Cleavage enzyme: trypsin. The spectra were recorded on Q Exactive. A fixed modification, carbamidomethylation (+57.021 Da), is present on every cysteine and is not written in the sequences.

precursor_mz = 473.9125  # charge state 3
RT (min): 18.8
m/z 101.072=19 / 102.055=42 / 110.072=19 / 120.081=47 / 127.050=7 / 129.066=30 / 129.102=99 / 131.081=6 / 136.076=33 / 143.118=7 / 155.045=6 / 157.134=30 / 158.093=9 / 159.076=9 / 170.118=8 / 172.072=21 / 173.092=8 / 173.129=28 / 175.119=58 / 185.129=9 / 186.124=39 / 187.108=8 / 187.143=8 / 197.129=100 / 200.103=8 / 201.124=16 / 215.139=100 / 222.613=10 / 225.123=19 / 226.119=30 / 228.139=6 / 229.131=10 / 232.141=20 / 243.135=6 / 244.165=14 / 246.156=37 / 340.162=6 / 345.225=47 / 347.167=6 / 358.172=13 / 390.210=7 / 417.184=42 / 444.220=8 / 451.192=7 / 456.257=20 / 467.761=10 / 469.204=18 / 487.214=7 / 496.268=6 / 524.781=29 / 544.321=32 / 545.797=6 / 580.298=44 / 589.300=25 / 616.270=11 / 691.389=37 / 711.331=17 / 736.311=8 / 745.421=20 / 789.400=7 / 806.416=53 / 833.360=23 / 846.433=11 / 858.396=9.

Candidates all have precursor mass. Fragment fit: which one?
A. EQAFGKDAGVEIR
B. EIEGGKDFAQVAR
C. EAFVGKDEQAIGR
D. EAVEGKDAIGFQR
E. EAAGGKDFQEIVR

The peptide is EIEGGKDFAQVAR (B). Number of matched b and y ions: 1 for A, 11 for B, 4 for C, 5 for D and 1 for E.

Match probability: 99%
Assignments: 215.139 (a2); 175.119 (y1); 806.416 (y7); 120.081 (imm F); 345.225 (y3); 580.298 (y11-H2O^2+); 102.055 (a1); 186.124 (internal GK); 246.156 (y2); 691.389 (y6); 544.321 (y5); 524.781 (y10^2+); 589.300 (y11^2+); 456.257 (y4-NH3); 101.072 (imm Q); 225.123 (b2-H2O); 711.331 (b7-H2O); 358.172 (internal GGKD); 467.761 (y8^2+); 229.131 (y2-NH3); 158.093 (y1-NH3); 858.396 (b8-H2O); 200.103 (internal AQ); 243.135 (b2); 496.268 (y9^2+)